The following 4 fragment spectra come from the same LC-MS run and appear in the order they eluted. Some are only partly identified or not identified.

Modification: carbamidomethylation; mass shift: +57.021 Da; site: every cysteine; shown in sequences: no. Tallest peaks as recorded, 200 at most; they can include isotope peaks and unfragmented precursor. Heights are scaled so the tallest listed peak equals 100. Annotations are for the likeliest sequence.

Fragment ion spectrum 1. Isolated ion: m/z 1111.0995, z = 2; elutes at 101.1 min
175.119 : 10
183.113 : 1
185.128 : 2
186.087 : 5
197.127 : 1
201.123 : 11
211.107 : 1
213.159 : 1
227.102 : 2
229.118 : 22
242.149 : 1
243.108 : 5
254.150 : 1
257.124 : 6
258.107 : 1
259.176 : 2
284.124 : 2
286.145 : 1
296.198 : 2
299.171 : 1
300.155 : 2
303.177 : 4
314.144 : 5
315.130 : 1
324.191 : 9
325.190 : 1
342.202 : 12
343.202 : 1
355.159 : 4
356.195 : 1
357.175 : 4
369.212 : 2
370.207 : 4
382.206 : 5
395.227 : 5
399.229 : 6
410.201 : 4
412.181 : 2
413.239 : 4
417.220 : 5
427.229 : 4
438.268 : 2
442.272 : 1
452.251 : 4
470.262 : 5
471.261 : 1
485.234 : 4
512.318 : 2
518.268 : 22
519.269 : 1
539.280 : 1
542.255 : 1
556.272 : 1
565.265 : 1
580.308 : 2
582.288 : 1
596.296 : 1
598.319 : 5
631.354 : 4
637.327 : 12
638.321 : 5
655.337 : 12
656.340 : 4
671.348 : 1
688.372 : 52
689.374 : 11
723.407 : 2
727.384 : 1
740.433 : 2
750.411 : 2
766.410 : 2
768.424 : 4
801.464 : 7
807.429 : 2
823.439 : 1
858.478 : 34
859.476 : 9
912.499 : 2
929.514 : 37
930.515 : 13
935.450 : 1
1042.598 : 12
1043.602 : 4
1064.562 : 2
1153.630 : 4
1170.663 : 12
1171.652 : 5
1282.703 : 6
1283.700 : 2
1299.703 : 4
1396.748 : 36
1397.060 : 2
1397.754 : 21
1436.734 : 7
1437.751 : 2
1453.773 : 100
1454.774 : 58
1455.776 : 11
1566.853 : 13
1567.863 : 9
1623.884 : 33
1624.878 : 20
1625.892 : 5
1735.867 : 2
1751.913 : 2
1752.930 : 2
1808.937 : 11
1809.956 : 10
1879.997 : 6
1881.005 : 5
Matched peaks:
y(1) +R	175.119
y(2) +Q	303.177
y(3) +N	417.220
y(4) +T	518.268
y(5) +I	631.354
y(6) +G	688.372
y(7) +I	801.464
y(8) +G	858.478
y(9) +A	929.514
y(10) +I	1042.598
y(11) +Q	1170.663
y(12) +E	1299.703
y(13) +P	1396.748
y(14) +G	1453.773
y(14)++	727.384
y(15) +I	1566.853
y(16) +G	1623.884
y(19) +AGQ	1879.997
b(2) +EV	229.118
b(3) +I	342.202
b(4) +A	413.239
b(5) +G	470.262
b(6) +Q	598.319
b(7) +G	655.337
b(8) +I	768.424
y(6)-NH3	671.348
y(11)-NH3	1153.630
y(14)-NH3	1436.734
b(2)-H2O	211.107
b(3)-H2O	324.191
b(4)-H2O	395.227
b(5)-H2O	452.251
b(6)-H2O	580.308
b(7)-H2O	637.327
b(8)-H2O	750.411
b(9)-H2O	807.429
a(2)	201.123
a(8)	740.433
internal IA	185.128
internal GQ	186.087
internal VI	213.159
internal PE	227.102
internal QI	242.149
internal NQ	243.108
internal AGQ	257.124
internal EQ	258.107
internal GPE	284.124
internal QGI	299.171
internal AGQG	314.144
internal PEQ	355.159
internal GQGI	356.195
internal IAGQ	370.207
internal GPEQ	412.181
internal PEQIA	539.280
b(3) 13C	343.202
y(4) 13C	519.269
b(7) 13C	656.340
y(6) 13C	689.374
y(8) 13C	859.476
y(9) 13C	930.515
y(10) 13C	1043.602
y(13) 13C	1397.754
y(14) 13C	1454.774
y(14) 13C2	1455.776
y(15) 13C	1567.863
y(16) 13C	1624.878
y(16) 13C2	1625.892
y(19) 13C	1881.005
Sequence: EVIAGQGIGPEQIAGIGITNQR
Assignment confidence: very high, 99%
Runners-up: none
Chemical formula: C95H161N29O32 | Share of listed intensity explained: 87% | Backbone bonds with an ion: 20 of 21 | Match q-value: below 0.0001 | Protein: Glycerol kinase (glpK, Q5LWR1) | Protein's organism: Ruegeria pomeroyi

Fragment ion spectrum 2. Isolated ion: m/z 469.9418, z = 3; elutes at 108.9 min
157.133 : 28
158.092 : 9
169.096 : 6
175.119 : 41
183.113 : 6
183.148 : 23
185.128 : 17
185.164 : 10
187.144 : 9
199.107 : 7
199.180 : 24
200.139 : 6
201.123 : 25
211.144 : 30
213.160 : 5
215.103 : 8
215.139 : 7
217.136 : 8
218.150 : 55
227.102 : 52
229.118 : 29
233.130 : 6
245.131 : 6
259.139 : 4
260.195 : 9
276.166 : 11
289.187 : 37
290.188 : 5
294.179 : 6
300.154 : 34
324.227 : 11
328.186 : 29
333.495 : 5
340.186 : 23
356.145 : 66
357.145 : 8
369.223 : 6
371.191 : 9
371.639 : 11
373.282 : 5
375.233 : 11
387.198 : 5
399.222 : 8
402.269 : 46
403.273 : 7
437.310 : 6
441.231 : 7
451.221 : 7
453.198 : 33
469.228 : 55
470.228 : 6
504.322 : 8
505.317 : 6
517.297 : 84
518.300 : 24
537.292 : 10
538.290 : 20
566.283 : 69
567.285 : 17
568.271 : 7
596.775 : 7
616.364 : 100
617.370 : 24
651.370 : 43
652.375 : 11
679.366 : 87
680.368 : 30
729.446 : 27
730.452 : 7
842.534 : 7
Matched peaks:
y(2) +AK	218.150
y(3) +A	289.187
y(4) +L	402.269
y(5) +D	517.297
y(6) +V	616.364
y(7) +I	729.446
y(8) +L	842.534
b(2) +IP	211.144
b(3) +E	340.186
b(5) +EP	566.283
b(6) +L	679.366
y(2)-H2O	200.139
y(2)-NH3	201.123
b(4)-H2O	451.221
a(2)	183.148
a(5)	538.290
a(6)	651.370
internal LA-CO	157.133
internal LA	185.128
internal IV-CO	185.164
internal PE-CO	199.107
internal IV	213.160
internal VD	215.103
internal PE	227.102
internal DL	229.118
internal DLA	300.154
internal PLI	324.227
internal IVD	328.186
internal PEE	356.145
internal DLAA	371.191
internal VDLA	399.222
internal PEEP	453.198
internal EEPL	469.228
y(3) 13C	290.188
internal PEE 13C	357.145
y(4) 13C	403.273
internal EEPL 13C	470.228
y(5) 13C	518.300
b(5) 13C	567.285
y(6) 13C	617.370
a(6) 13C	652.375
b(6) 13C	680.368
y(7) 13C	730.452
Sequence: IPEEPLIVDLAAK
Assignment confidence: very high, 99%
Runners-up: none
Chemical formula: C65H110N14O20 | Share of listed intensity explained: 83% | Backbone bonds with an ion: 9 of 12 | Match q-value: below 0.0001 | Protein: Oligopeptide ABC transporter, periplasmic oligopeptide-binding protein (SPO0560, Q5LVY4) | Protein's organism: Ruegeria pomeroyi

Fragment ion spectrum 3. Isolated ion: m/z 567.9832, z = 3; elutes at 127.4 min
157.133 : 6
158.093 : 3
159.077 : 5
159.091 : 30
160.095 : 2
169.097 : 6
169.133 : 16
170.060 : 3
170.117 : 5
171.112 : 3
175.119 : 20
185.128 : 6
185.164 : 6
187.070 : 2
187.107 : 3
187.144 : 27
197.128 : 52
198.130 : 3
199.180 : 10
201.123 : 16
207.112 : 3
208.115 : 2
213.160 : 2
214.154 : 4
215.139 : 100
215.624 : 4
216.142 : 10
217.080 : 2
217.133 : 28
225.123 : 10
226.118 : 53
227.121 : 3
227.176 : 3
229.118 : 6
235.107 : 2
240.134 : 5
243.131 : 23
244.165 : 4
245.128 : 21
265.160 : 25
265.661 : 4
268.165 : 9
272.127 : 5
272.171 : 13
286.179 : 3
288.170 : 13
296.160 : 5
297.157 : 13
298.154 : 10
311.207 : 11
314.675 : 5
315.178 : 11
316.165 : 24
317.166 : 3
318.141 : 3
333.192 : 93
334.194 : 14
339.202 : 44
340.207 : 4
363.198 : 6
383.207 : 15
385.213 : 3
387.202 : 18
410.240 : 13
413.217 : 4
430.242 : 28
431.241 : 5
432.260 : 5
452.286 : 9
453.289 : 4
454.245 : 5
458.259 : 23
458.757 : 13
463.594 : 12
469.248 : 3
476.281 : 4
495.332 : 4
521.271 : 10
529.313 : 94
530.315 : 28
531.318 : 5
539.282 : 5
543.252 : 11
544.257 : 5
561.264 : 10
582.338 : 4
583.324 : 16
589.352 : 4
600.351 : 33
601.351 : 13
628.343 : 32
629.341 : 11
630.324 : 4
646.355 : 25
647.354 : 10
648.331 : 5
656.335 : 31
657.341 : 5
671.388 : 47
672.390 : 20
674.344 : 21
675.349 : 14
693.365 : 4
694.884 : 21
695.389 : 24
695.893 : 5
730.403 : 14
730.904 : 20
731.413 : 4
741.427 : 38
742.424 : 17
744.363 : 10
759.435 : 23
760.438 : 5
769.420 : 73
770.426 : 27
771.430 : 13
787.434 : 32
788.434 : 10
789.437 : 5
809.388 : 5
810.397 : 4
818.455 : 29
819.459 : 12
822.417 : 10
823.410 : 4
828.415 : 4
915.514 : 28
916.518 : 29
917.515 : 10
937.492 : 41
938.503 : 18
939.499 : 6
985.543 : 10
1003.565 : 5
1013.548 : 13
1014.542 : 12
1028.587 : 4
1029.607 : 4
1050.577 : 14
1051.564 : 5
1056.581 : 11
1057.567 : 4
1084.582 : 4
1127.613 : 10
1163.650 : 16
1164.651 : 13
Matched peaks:
y(5)++	288.170
y(8) +AQY	937.492
y(8)++	469.248
y(9) +I	1050.577
y(10) +L	1163.650
y(10)++	582.338
y(14)++	787.434
b(4)	297.157
b(5) +L	410.240
b(6) +E	539.282
b(11)	1127.613
y(12)-NH3++	694.884
b(6)-H2O	521.271
y(12)-NH3++ 13C	695.389
y(12)-NH3++ 13C2	695.893
y(8) 13C	938.503
y(8) 13C2	939.499
y(10) 13C	1164.651
Sequence: AGAPLELIAQYPALM[Oxidation]K
Assignment confidence: moderate, 75%
Runners-up: none

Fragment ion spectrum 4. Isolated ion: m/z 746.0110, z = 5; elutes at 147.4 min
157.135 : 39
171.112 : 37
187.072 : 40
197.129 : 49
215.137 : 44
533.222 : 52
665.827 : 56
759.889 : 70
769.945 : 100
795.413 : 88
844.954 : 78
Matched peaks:
y(13)++	759.889
y(14)++ +A	795.413
y(15)++ +V	844.954
b(2) +GL	171.112
b(16)++	769.945
internal EG	187.072
internal PV	197.129
internal LT	215.137
Sequence: GLAHPLKPVVQLGGNGLTEGVVAEIDNALSHHELIK
Assignment confidence: low, 60%
Runners-up: none

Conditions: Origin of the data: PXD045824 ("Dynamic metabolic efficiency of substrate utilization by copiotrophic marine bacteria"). Species listed for the study: Alteromonas macleodii and Ruegeria pomeroyi DSS-3. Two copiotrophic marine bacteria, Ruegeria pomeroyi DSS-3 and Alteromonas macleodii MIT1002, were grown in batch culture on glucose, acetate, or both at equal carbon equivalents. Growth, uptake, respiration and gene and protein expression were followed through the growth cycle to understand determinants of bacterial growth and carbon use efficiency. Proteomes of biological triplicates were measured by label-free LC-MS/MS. Sample conditions: strain: DSS-3; material: cells; medium: acetate. Peptides were generated by digestion with trypsin. Source instrument: Orbitrap Fusion.